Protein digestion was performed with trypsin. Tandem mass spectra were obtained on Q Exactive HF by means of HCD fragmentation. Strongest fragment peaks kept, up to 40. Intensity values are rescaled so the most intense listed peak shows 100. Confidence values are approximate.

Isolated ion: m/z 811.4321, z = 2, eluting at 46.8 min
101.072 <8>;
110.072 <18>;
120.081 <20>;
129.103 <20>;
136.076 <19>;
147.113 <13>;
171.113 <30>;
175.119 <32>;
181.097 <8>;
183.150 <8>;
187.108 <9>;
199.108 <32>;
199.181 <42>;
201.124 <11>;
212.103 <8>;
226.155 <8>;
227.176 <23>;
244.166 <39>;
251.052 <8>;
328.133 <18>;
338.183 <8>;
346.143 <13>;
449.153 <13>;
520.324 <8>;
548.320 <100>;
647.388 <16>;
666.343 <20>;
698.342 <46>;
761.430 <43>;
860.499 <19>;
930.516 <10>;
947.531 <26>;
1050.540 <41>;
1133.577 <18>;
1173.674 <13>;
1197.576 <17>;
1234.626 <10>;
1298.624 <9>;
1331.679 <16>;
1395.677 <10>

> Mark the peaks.
y1 +R (175.12) | y2 +Y (338.18) | y4 +PL (548.32) | y5 +V (647.39) | y6 +N (761.43) | y7 +V (860.50) | y8 +S (947.53) | y9 +C (1050.54) | y10 +M[+15.9949] (1197.58) | y11 +T (1298.62) | y12 +P (1395.68) | y12²⁺ (698.34) | b2 +IL (227.18) | y10-CH4SO (1133.58) | y11-CH4SO (1234.63) | y12-CH4SO (1331.68) | y12-CH4SO²⁺ (666.34) | a2 (199.18) | internal PT-CO (171.11) | internal PT-H2O (181.10) | internal SV (187.11) | internal PT (199.11) | internal M[+15.9949]C (251.05) | internal PTM[+15.9949]-H2O (328.13) | internal PTM[+15.9949] (346.14) | internal PTM[+15.9949]C (449.15) | immonium Y (136.08)

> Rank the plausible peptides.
{"ILPTM[+15.9949]CSVNVPLYR": 0.99}

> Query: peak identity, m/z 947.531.
What appears at m/z 947.531 is y8, namely the last 8 residues (SVNVPLYR), charge 1+.